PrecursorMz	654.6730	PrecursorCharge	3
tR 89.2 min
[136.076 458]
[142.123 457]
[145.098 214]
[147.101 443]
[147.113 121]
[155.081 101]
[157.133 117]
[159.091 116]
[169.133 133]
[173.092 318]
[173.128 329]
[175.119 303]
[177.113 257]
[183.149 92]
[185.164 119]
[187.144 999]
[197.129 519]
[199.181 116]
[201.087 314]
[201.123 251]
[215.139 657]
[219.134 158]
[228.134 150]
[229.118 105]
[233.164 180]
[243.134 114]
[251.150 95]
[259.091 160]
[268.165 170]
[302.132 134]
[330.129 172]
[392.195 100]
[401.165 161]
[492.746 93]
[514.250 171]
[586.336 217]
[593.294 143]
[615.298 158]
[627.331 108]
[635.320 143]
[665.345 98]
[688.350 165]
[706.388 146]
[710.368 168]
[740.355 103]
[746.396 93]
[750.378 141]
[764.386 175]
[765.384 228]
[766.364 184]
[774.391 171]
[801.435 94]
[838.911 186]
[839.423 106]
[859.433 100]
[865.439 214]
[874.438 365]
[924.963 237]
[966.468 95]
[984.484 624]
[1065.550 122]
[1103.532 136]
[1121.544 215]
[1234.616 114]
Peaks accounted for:
y2 +SL: 219.134
y5 +KDM: 593.294
y8 +PFF: 984.484
y8++: 492.746
y9 +H: 1121.544
y10 +L: 1234.616
y13++ +EAL: 774.391
y15++ +AE: 874.438
y16++ +T: 924.963
b2 +IT: 215.139
b6: 615.298
y2-H2O: 201.123
y8-H2O: 966.468
y9-H2O: 1103.532
y15-H2O++: 865.439
b2-H2O: 197.129
b3-H2O: 268.165
b7-H2O: 710.368
a2: 187.144
internal TA-CO: 145.098
internal TA-H2O: 155.081
internal TA: 173.092
internal AE: 201.087
internal LH: 251.150
internal EE: 259.091
internal TAE: 302.132
internal AEE: 330.129
internal PFF: 392.195
internal AEEA: 401.165
internal PFFKD: 635.320
First choice: ITAEEALLHPFFKDMSL, 0.99
Modifications: none; Chemical formula: C91H140N20O26S; Intensity explained: 55%; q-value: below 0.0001; Protein: Cell division cycle 7-related protein kinase (CDC7, O00311); Location: 558-574; Taxon: Homo sapiens; Observed mass: 1960.997 Da; Order not fixed by the main ion series: A3-E4, E5-A6, P10-F12, K13-M15, S16-L17

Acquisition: Organism of origin: Homo sapiens. The sample: strain: HEK293; material: cell lysate; extract: GFP-Trap affinity pull-down. enzyme=trypsin. For these measurements the instrument was Q Exactive HF-X and fragmentation was done by HCD.